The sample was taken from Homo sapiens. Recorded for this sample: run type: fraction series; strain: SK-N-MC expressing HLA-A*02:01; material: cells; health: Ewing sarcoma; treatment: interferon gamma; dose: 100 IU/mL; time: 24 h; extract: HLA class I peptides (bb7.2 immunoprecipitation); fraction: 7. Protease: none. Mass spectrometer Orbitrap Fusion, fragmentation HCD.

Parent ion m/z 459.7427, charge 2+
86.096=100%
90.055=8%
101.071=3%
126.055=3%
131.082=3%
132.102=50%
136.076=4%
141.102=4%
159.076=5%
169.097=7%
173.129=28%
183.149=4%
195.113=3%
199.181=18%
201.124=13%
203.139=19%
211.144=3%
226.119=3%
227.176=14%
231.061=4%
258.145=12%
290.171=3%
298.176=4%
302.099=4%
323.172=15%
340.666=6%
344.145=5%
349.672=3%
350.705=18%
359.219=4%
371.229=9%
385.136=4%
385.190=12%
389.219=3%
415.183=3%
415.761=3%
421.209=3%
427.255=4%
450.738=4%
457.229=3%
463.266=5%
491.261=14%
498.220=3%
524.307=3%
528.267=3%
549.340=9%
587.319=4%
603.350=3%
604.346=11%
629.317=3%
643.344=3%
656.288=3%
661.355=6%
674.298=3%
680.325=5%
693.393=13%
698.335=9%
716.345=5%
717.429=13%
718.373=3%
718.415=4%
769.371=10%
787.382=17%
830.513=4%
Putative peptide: ILDDATSAL (99%)
Chemical formula: C39H67N9O16 | Calculated monoisotopic mass: 917.4706 Da | Explained intensity: 50% | Backbone bonds with an ion: 6 of 8 | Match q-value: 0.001 | Precursor neutral mass: 917.471 Da | Order taken from the database: none
Marked peaks: 86.096 (imm. L/I); 132.102 (y1+); 203.139 (y2+); 199.181 (a2+); 787.382 (b8+); 227.176 (b2+); 769.371 (b8-H2O+); 698.335 (b7-H2O+); 716.345 (b7+); 344.145 (int(LDD)); 159.076 (int(SA)); 231.061 (int(DD)); 302.099 (int(DDA)); 450.738 (prec-H2O++); 674.298 (y7-H2O+); 131.082 (int(SA-CO)); 290.171 (y3+); 415.183 (int(LDDA)); 528.267 (b5+); 629.317 (b6+); 457.229 (b4+)
Looks chimeric with: SLSPIYPAA, 2+, precursor 459.75. Ions: 90.055 (y1+); 201.124 (b2+); 258.145 (y3+); 421.209 (y4+); 661.355 (b6+); 718.373 (y7+)